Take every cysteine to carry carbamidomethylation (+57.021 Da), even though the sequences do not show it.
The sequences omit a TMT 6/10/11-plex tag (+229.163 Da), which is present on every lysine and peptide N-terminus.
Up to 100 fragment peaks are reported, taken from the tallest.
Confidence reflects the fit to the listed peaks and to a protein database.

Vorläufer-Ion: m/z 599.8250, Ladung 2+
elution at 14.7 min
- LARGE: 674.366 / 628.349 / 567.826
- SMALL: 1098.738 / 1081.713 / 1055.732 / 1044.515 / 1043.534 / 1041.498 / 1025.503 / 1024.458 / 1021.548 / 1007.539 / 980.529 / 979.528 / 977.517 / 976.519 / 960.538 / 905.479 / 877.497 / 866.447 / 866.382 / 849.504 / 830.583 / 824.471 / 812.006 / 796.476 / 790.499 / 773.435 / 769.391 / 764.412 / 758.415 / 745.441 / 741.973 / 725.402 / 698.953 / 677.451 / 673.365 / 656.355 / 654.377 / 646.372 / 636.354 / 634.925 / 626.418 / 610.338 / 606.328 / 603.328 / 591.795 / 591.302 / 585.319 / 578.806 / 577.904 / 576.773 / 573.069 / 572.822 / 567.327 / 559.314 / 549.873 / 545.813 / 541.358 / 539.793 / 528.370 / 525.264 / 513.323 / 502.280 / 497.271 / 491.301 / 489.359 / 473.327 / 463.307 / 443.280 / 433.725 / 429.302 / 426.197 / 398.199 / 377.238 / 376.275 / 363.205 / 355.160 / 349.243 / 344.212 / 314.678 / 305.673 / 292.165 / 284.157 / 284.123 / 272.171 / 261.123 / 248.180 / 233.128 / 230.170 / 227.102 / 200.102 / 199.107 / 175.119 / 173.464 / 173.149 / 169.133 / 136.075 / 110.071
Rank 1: FTGTQIM(ox)R 90%
Mods: oxidation on M7; Calculated monoisotopic mass: 1197.6379 Da; Matched intensity: 29%; Taxon: Chaetomium thermophilum; Observed mass: 1197.635 Da; Order not fixed by the main ion series: T2-T4
Peak labels:
* 175.119 = y1
* 230.170 = tag ion
* 349.243 = a1
* 377.238 = b1
* 567.826 = prec-CH4SO^2
* 636.354 = b4
* 758.415 = y7-CH4SO
* 764.412 = b5
* 849.504 = a6
* 877.497 = b6
* 960.538 = b7-CH4SO

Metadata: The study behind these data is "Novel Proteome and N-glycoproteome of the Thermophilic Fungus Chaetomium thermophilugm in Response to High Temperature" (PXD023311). Organism of origin: Thermochaetoides thermophila. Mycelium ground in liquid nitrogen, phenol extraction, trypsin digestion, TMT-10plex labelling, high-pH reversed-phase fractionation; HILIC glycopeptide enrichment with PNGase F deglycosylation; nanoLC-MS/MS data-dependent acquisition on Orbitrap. Conditions of this sample: strain: CGMCC 3.17990; material: mycelium; medium: CCM medium; time: 3 days growth; temperature: 30, 50 and 55 °C mixed in one TMT set; fraction: 11. Digestion protease: trypsin. The measurements used Q Exactive Plus as the mass spectrometer and HCD for fragmentation.